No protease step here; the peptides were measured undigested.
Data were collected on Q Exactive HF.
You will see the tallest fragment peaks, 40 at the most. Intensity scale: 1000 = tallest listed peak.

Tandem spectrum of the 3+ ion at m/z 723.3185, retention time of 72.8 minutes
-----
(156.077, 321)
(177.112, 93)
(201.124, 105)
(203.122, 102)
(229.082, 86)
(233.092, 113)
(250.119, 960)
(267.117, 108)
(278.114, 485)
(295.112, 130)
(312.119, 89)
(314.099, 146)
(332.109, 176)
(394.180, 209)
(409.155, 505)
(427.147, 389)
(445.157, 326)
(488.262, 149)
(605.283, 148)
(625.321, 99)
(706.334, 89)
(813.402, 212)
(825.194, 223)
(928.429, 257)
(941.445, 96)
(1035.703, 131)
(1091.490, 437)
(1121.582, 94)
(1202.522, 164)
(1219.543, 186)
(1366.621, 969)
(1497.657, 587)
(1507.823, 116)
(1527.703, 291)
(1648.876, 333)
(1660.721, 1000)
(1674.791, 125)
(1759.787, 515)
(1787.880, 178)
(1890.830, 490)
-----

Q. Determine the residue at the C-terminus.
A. H (histidine).

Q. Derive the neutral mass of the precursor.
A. 2166.934 Da, found by subtracting 1.00728 from the m/z and multiplying the difference by 3.

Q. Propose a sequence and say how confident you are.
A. NYMVYMFQYDSTHGKFH (confidence 0.99)

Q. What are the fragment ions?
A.
156.077 y1
250.119 a2
267.117 internal YM-CO
278.114 b2
295.112 internal YM
394.180 internal YMV
409.155 b3
488.262 y4
625.321 y5
813.402 y7
928.429 y8
1091.490 y9
1202.522 y10-NH3
1219.543 y10
1366.621 y11
1497.657 y12
1660.721 y13
1759.787 y14
1890.830 y15

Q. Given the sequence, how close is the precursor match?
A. The deviation from the calculated m/z of 723.3170 is +2.1 ppm.

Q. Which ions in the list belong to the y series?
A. y1, y4, y5, y7, y8, y9, y10, y11, y12, y13, y14 and y15.